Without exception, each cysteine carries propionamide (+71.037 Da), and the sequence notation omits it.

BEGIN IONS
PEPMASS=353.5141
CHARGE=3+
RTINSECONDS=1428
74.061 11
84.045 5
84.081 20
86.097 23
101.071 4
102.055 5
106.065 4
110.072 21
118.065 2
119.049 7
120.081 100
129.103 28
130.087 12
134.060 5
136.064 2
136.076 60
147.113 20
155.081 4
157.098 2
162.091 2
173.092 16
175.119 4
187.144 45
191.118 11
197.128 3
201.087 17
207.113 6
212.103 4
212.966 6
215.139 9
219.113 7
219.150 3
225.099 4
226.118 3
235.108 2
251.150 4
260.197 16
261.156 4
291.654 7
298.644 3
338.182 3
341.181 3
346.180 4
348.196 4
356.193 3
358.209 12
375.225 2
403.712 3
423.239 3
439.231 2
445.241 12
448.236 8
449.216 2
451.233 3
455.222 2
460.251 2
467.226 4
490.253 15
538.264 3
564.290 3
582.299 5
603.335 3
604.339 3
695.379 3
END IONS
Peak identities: no ion series assigned
Plausible peptides: none found
Measured neutral mass: 1057.520 Da

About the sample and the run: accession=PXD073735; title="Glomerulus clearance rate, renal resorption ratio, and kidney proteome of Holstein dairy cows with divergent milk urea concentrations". This one is from Bos taurus. Sample conditions: strain: German Holstein; material: kidney cortex and medulla; medium: total mixed ration, 15% crude protein. For digestion, trypsin was used. Tandem mass spectra were obtained on Q Exactive HF.